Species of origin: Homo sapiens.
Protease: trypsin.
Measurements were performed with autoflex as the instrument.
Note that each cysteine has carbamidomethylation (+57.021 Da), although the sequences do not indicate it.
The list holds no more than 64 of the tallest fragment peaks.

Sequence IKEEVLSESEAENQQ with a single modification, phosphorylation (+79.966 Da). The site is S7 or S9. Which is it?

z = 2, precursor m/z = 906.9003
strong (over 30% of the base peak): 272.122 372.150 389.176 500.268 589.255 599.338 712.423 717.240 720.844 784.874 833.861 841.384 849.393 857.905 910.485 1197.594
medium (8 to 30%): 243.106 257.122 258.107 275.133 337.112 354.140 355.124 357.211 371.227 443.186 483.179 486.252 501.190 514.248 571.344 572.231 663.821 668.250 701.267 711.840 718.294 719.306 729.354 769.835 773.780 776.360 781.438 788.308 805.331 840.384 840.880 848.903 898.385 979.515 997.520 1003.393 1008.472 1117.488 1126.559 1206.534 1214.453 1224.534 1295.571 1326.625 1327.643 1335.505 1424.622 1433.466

On the basis of y7 at 805.331 and b8 at 1008.472, the site that fits is S7, not S9. IKEEVLS(ph)ESEAENQQ, with S7 as the site.

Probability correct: 99%
Ion assignments:
  243.106 NQ internal
  257.122 y2-H2O
  258.107 y2-NH3
  275.133 y2
  371.227 b3
  372.150 y3-NH3
  389.176 y3
  443.186 AENQ internal
  486.252 KEEV internal
  500.268 b4
  501.190 y4-NH3
  571.344 a5
  572.231 y5-NH3
  589.255 y5
  599.338 b5
  663.821 b12-H3PO4(2+)
  701.267 y6-NH3
  712.423 b6
  718.294 y6
  720.844 b13-H3PO4(2+)
  769.835 b13(2+)
  781.438 b7-H3PO4
  784.874 b14-H3PO4(2+)
  788.308 y7-NH3
  805.331 y7
  833.861 b14(2+)
  857.905 parent-H3PO4(2+)
  898.385 parent-NH3(2+)
  910.485 b8-H3PO4
  997.520 b9-H3PO4
  1003.393 y9-H3PO4
  1008.472 b8
  1126.559 b10-H3PO4
  1197.594 b11-H3PO4
  1206.534 b10-H2O
  1214.453 y10
  1224.534 b10
  1295.571 b11
  1326.625 b12-H3PO4
  1424.622 b12